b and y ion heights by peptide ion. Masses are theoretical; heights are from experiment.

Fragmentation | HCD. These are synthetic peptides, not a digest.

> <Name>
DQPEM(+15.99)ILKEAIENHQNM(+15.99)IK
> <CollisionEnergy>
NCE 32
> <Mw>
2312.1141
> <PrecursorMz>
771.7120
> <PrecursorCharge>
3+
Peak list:
147.113  245 "y1+"
244.093  943 "b2+"
260.197  75 "y2+"
393.700  207 "y6++"
407.232  38 "y3+"
450.721  75 "y7++"
515.243  75 "y8++"
521.275  189 "y4+"
571.785  75 "y9++"
607.303  151 "y10++"
649.334  264 "y5+"
671.825  132 "y11++"
735.872  358 "y12++"
786.393  302 "y6+"
792.414  340 "y13++"
848.956  226 "y14++"
900.436  396 "y7+"
922.474  358 "y15++"
986.995  207 "y16++"
1029.478  377 "y8+"
1035.522  999 "y17++"
1142.562  170 "y9+"
1213.599  189 "y10+"
1284.650  57 "b11+"
1342.642  170 "y11+"
1470.737  75 "y12+"

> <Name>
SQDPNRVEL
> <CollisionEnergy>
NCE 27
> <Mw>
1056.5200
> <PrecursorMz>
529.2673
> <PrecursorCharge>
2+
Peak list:
132.102  133 "y1+"
216.098  649 "b2+"
261.145  50 "y2+"
331.125  350 "b3+"
349.664  33 "b6++"
364.208  33 "y6++"
399.199  67 "b7++"
463.720  233 "b8++"
630.357  50 "y5+"
698.322  83 "b6+"
727.410  999 "y6+"
797.390  200 "b7+"
842.437  882 "y7+"
926.433  166 "b8+"

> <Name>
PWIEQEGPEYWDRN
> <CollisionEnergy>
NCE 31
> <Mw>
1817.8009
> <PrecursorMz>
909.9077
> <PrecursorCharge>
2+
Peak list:
133.061  40 "y1+"
284.139  999 "b2+"
289.162  190 "y2+"
397.223  220 "b3+"
404.189  90 "y3+"
526.266  180 "b4+"
590.268  130 "y4+"
654.325  70 "b5+"
753.331  130 "y5+"
783.367  70 "b6+"
840.389  20 "b7+"
979.427  140 "y7+"
1036.448  440 "y8+"
1165.491  180 "y9+"
1293.549  150 "y10+"
1422.592  270 "y11+"
1535.676  150 "y12+"
1721.755  20 "y13+"

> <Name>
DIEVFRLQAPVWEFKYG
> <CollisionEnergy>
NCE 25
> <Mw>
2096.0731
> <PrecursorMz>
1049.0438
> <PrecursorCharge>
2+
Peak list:
229.118  40 "b2+"
358.161  100 "b3+"
367.198  330 "y3+"
457.229  50 "b4+"
514.266  290 "y4+"
643.309  140 "y5+"
727.893  90 "b12++"
760.399  80 "b6+"
792.414  250 "b13++"
829.388  140 "y6+"
865.949  100 "b14++"
870.467  60 "y14++"
873.483  110 "b7+"
929.996  80 "b15++"
991.530  230 "y16++"
1001.541  250 "b8+"
1011.528  999 "b16++"
1025.509  290 "y8+"
1072.579  569 "b9+"
1096.546  130 "y9+"
1268.700  230 "b11+"
1454.779  80 "b12+"